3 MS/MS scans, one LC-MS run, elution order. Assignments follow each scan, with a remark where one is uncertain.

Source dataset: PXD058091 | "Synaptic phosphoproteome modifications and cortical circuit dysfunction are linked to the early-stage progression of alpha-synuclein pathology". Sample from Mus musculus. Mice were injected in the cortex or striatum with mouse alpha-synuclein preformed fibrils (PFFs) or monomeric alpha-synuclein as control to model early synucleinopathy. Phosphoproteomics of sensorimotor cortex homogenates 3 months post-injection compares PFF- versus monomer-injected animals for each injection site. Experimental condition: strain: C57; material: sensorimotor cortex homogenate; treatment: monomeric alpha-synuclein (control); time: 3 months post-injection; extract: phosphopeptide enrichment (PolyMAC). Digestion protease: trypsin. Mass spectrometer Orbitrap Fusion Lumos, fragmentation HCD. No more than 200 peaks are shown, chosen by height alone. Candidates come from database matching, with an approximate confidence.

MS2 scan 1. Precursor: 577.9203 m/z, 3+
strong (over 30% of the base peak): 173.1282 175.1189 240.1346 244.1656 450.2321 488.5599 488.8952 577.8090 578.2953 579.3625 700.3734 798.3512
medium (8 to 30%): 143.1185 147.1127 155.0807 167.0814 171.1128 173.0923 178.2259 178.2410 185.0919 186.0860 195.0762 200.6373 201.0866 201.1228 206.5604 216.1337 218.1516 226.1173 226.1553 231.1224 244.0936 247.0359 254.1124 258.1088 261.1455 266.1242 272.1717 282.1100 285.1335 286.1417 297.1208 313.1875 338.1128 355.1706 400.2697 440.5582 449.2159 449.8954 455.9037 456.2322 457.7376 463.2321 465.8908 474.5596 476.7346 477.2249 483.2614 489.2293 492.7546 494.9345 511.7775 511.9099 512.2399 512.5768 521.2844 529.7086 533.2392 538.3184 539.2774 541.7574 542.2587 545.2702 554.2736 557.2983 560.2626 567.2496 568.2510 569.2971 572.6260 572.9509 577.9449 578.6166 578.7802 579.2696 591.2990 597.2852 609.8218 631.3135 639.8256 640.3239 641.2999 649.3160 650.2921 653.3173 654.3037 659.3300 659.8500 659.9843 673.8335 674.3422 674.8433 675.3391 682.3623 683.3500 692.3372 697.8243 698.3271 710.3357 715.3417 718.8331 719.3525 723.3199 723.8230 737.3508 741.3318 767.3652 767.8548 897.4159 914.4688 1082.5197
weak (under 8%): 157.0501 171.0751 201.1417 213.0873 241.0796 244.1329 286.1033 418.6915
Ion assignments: 175.12: y1 +R | 400.27: y3 +PK | 200.64: y3++ | 654.30: y5 +SS(ph) | 741.33: y6 +S | 798.35: y7 +G | 897.42: y8 +V | 449.22: y8++ | 1082.52: y10 +GQ | 541.76: y10++ | 697.82: y13++ +PSQ | 171.11: b2 +VA | 338.11: b3 +S(ph) | 723.32: y6-H2O | 700.37: y7-H3PO4 | 533.24: y10-NH3++ | 767.85: y15-H3PO4++ | 240.13: b3-H3PO4 | 737.35: b8-H3PO4 | 143.12: a2 | 545.27: p-H3PO4+++ | 698.33: y13++ M+1
Best hit: VAS(ph)PSQGQVGSSS(ph)PKR
Estimated probability: 85%
Not ruled out: VAS(ph)PSQGQVGSS(ph)SPKR (confidence 10%)

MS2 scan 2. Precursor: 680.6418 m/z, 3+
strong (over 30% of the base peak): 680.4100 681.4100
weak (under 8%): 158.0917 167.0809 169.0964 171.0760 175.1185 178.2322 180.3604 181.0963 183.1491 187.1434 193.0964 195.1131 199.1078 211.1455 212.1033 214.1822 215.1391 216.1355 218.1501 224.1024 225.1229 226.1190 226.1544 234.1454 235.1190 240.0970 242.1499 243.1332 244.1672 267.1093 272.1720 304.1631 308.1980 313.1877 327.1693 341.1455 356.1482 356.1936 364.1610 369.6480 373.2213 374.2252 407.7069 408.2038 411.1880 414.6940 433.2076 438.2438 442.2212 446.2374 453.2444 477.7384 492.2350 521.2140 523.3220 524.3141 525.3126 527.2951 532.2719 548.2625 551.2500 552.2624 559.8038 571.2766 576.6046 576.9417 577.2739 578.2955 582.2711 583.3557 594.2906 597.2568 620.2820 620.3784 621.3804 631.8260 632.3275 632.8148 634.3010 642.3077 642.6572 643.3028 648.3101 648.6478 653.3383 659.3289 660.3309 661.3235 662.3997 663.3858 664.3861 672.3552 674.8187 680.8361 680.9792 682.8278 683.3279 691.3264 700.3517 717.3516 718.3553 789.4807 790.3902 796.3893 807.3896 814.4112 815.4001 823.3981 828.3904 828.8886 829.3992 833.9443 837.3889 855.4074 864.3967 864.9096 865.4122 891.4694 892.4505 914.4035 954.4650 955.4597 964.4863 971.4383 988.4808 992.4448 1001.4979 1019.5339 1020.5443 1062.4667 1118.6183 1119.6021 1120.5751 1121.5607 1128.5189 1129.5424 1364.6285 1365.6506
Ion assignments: 175.12: y1 +R | 304.16: y2 +E | 433.21: y3 +E | 532.27: y4 +V | 660.33: y5 +Q | 717.35: y6 +G | 814.41: y7 +P | 407.71: y7++ | 215.14: b2 +TL | 578.30: b5 +PHE | 988.48: b9 | 158.09: y1-NH3 | 643.30: y5-NH3 | 796.39: y7-H2O | 442.22: y8-H3PO4++ | 954.47: y9-H3PO4 | 477.74: y9-H3PO4++ | 634.30: y12-H3PO4++ | 1364.63: y13-H3PO4 | 682.83: y13-H3PO4++ | 864.40: y16-H3PO4++ | 1128.52: b11-H3PO4 | 187.14: a2 | 364.16: int. PHE | 411.19: int. EPPS | 683.33: y13-H3PO4++ M+1 | 718.36: y6 M+1 | 955.46: y9-H3PO4 M+1
Best hit: TLPHEPPSEAS(ph)PGQVEER
Estimated probability: 98%

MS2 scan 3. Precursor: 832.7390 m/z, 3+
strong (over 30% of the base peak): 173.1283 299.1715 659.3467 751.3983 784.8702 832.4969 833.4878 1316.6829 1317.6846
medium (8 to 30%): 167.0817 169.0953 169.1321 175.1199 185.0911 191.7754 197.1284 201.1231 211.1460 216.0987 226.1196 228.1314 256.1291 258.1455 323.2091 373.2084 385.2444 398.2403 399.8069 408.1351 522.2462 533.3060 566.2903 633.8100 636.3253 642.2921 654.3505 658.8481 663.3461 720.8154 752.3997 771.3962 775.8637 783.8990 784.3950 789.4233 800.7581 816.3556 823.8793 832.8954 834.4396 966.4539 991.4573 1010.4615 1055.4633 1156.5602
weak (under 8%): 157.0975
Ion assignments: 373.21: y3 +PEK | 654.35: y6 +PPS | 751.40: y7 +P | 1316.68: y12 | 658.85: y12++ | 299.17: b4 | 398.24: b5 +V | 258.15: y2-H2O | 566.29: int. PPNKE | 663.35: int. PPNKEP | 752.40: y7 M+1 | 1317.68: y12 M+1
Best hit: AAVGVTGNDITT(ph)PPNKEPPPSPEK
Estimated probability: 60%
Not ruled out: AAVGVTGNDIT(ph)TPPNKEPPPSPEK (confidence 15%); AAVGVT(ph)GNDITTPPNKEPPPSPEK (confidence 10%)